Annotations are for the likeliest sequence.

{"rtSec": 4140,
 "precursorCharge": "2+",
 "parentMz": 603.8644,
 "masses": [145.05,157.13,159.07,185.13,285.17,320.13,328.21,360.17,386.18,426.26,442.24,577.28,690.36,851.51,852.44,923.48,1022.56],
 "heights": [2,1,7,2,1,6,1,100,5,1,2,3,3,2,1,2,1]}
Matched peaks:
851.51  y8
426.26  y8^2+
Peptide: EILPQAPIAVR (prob. 60%); else none of these (prob. 40%)
Observed mass: 1205.714 Da

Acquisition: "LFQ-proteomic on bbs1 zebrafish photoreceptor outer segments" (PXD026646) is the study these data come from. The sample was taken from Danio rerio. Sample details: material: photoreceptor outer segments (retina); genotype: bbs1 knockout; time: adult, 5 months; extract: sucrose gradient enriched outer segments. The enzyme used for digestion was trypsin. These are HCD spectra acquired on Q Exactive HF.